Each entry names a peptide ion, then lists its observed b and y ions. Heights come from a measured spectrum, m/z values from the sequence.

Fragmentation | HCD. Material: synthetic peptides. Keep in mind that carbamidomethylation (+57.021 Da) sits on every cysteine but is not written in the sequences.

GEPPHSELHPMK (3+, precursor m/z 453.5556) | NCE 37
147.113; 42 "y1"
187.071; 40 "b2"
188.107; 3 "y3^2"
256.636; 5 "y4^2"
278.153; 38 "y2"
313.178; 2 "y5^2"
375.206; 100 "y3"
421.215; 5 "y7^2"
489.745; 33 "y8^2"
512.265; 8 "y4"
518.236; 3 "b5"
538.271; 16 "y9^2"
586.798; 7 "y10^2"
625.349; 7 "y5"
754.392; 5 "y6"
841.424; 33 "y7"
978.483; 12 "y8"
1075.535; 7 "y9"

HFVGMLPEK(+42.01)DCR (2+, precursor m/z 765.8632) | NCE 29
175.119; 4 "y1"
285.135; 81 "b2"
335.150; 29 "y2"
384.203; 16 "b3"
423.692; 3 "y6^2"
572.265; 6 "b5"
620.282; 3 "y4"
685.349; 19 "b6"
846.377; 58 "y6"
959.461; 19 "y7"
1090.502; 5 "y8"
1147.523; 62 "y9"
1196.577; 5 "b10"
1246.592; 100 "y10"
1393.660; 26 "y11"

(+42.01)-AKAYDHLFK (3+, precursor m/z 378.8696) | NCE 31
147.113; 100 "y1"
157.097; 2 "b3^2"
242.150; 8 "b2"
272.666; 35 "y4^2"
294.181; 77 "y2"
313.187; 27 "b3"
330.179; 13 "y5^2"
364.672; 63 "b6^2"
407.265; 44 "y3"
411.711; 35 "y6^2"
421.214; 12 "b7^2"
447.229; 72 "y7^2"
476.250; 8 "b4"
511.277; 14 "y8^2"
544.324; 29 "y4"
591.277; 42 "b5"
659.351; 51 "y5"
728.336; 42 "b6"
822.414; 25 "y6"
841.420; 5 "b7"
893.452; 18 "y7"

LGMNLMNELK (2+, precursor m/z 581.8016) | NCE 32
147.113; 24 "y1"
171.113; 29 "b2"
260.197; 29 "y2"
302.153; 6 "b3"
374.207; 2 "y6^2"
389.239; 10 "y3"
416.196; 17 "b4"
431.229; 2 "y7^2"
496.749; 7 "y8^2"
503.282; 39 "y4"
529.280; 9 "b5"
634.323; 99 "y5"
660.321; 2 "b6"
747.407; 55 "y6"
861.450; 98 "y7"
992.490; 29 "y8"
1049.512; 100 "y9"

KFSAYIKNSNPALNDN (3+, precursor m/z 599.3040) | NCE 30
133.061; 41 "y1"
248.088; 13 "y2"
276.171; 11 "b2"
362.131; 10 "y3"
363.203; 4 "b3"
434.240; 7 "b4"
475.215; 4 "y4"
520.282; 5 "b9^2"
577.304; 100 "b10^2"
597.303; 23 "b5"
625.830; 7 "b11^2"
643.305; 9 "y6"
661.349; 68 "b12^2"
710.387; 34 "b6"
717.891; 24 "b13^2"
774.912; 8 "b14^2"
832.426; 14 "b15^2"
838.482; 7 "b7"
952.525; 1 "b8"
1039.557; 1 "b9"
1153.600; 8 "b10"

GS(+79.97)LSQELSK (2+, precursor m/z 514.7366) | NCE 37
147.113; 23 "y1"
225.027; 2 "b2"
234.145; 50 "y2"
347.229; 25 "y3"
476.271; 20 "y4"
604.330; 13 "y5"
691.362; 100 "y6"
804.446; 3 "y7"

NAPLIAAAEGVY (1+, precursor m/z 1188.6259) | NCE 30
186.087; 21 "b2"
283.140; 54 "b3"
396.224; 100 "b4"
509.308; 67 "b5"
580.345; 89 "b6"
651.382; 66 "b7"
722.420; 50 "b8"
851.462; 19 "b9"
908.484; 30 "b10"

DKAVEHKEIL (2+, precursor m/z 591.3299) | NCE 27
132.102; 9 "y1"
244.129; 12 "b2"
245.186; 10 "y2"
315.166; 7 "b3"
374.229; 2 "y3"
404.719; 3 "b7^2"
414.235; 9 "b4"
469.241; 18 "b8^2"
502.324; 6 "y4"
525.783; 100 "b9^2"
533.816; 21 "y9^2"
543.277; 5 "b5"
639.382; 10 "y5"
680.336; 5 "b6"
768.425; 10 "y6"
808.431; 6 "b7"
867.493; 9 "y7"
937.474; 7 "b8"
938.531; 18 "y8"

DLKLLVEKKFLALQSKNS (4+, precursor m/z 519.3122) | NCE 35
106.050; 23 "y1"
218.114; 3 "y4^2"
220.093; 16 "y2"
229.118; 21 "b2"
282.143; 11 "y5^2"
338.685; 14 "y6^2"
341.729; 1 "b6^2"
348.188; 25 "y3"
357.213; 15 "b3"
374.203; 1 "y7^2"
435.220; 100 "y4"
466.962; 4 "b12^3"
470.297; 57 "b4"
497.956; 2 "y13^3"
504.657; 7 "b13^3"
534.345; 5 "b9^2"
547.343; 6 "b14^3"
563.278; 68 "y5"
568.327; 4 "y10^2"
576.354; 2 "b15^3"
583.381; 64 "b5"
607.879; 8 "b10^2"
616.044; 13 "y16^3"
619.052; 2 "b16^3"
632.375; 5 "y11^2"
657.066; 5 "b17^3"
664.421; 16 "b11^2"
676.362; 21 "y6"
682.450; 16 "b6"
696.896; 6 "y12^2"
699.940; 52 "b12^2"
747.400; 7 "y7"
756.482; 13 "b13^2"
802.972; 3 "y14^2"
811.492; 4 "b7"
864.027; 3 "b15^2"

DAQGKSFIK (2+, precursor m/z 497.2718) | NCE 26
147.113; 81 "y1"
187.071; 42 "b2"
260.197; 16 "y2"
315.130; 20 "b3"
372.151; 8 "b4"
404.240; 79 "y7^2"
407.265; 6 "y3"
439.758; 98 "y8^2"
494.297; 27 "y4"
500.246; 5 "b5"
587.278; 5 "b6"
622.392; 10 "y5"
679.414; 100 "y6"
734.347; 21 "b7"
807.472; 29 "y7"
847.431; 32 "b8"

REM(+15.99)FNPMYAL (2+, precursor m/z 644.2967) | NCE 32
132.102; 14 "y1"
203.139; 19 "y2"
347.652; 57 "b5^2"
366.202; 3 "y3"
396.179; 30 "b6^2"
433.186; 5 "b3"
461.699; 4 "b7^2"
543.231; 1 "b8^2"
580.255; 3 "b4"
594.296; 2 "y5"
694.298; 100 "b5"
791.350; 1 "b6"
922.391; 64 "b7"
1085.454; 13 "b8"
1156.491; 4 "b9"